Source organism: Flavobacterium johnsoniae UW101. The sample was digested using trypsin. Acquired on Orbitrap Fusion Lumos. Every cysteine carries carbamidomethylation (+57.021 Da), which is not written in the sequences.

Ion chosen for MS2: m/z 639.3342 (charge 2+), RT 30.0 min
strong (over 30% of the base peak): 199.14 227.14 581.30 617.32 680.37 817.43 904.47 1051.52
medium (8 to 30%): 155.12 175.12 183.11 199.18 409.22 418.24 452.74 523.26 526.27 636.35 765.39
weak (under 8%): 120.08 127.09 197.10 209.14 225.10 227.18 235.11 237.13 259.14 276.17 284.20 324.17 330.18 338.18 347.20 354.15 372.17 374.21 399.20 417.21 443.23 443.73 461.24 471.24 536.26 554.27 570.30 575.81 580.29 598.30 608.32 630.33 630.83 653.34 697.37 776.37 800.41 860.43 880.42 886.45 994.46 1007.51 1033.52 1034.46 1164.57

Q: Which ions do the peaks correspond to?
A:
199.14	a2
904.47	y8
581.30	y5
680.37	y6
227.14	b2
817.43	y7
526.27	y9^2
409.22	y7^2
175.12	y1
418.24	y4
452.74	y8^2
120.08	Imm-F
374.21	b3
372.17	int FSH
225.10	int SH
598.30	b5
330.18	y3-17
570.30	a5
237.13	int HV
471.24	int VFSH
580.29	b5-18
347.20	y3
1033.52	y9-18
697.37	b6
886.45	y8-18
443.23	b4-18
324.17	int SHV
461.24	b4
276.17	y2
235.11	int FS
800.41	y7-17
443.73	y8-18^2
209.14	int HV-28
259.14	y2-17
197.10	int SH-28
354.15	int FSH-18
575.81	y10^2
860.43	b7
630.83	precursor-18^2 isotope
630.33	precursor-18^2

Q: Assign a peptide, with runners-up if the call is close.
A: [+26.0157]-TVFSHVYAATR
Confidence: high, 85%

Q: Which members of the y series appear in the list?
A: y1, y2, y3, y4, y5, y6, y7, y8, y9 and y10.

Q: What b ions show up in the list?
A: b2, b3, b4, b5, b6 and b7.

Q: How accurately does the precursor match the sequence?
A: By calculation the m/z is 639.3355, which means an error of -2.0 ppm.

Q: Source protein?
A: YD repeat protein (Fjoh_0606, A5FMC0), residues 1230 to 1240.